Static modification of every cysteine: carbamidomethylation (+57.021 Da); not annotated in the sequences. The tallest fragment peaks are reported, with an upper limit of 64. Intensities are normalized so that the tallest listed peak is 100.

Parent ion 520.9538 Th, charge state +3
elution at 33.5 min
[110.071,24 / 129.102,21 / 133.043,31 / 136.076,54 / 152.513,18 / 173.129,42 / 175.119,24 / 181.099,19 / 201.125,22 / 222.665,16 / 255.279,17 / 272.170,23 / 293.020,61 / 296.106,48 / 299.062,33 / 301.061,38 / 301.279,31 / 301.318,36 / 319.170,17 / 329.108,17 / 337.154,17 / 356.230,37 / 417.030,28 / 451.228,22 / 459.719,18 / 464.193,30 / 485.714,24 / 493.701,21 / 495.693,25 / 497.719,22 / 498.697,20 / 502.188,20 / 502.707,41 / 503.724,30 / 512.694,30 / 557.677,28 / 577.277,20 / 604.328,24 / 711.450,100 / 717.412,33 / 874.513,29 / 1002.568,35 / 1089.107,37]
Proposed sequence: LSDGSVQYPITKPR
Probability: 90%
Calculated monoisotopic mass: 1559.8308 Da | Precursor error: +5.6 ppm | Intensity explained: 29% | Bond coverage: 6 of 13 | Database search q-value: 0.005
Fragment matches:
136.08: Imm-Y
173.13: a2
175.12: y1
201.13: b2
272.17: y2
356.23: y6^2
711.45: y6
874.51: y7
1002.57: y8

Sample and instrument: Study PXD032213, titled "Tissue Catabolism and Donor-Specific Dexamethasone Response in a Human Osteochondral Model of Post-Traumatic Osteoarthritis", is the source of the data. Sample organism: Homo sapiens. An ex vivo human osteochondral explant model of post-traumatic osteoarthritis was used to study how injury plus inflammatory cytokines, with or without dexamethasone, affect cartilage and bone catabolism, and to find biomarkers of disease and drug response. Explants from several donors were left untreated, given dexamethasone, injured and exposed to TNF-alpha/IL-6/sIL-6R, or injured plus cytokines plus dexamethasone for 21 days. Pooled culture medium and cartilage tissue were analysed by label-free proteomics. Recorded for this sample: material: articular cartilage; clinical group: normal (Collins grade 0-1); treatment: no treatment; time: 21 days culture; medium: low-glucose phenol red-free DMEM. Proteins were subjected to digestion with trypsin. Mass spectrometer Q Exactive HF-X, fragmentation HCD.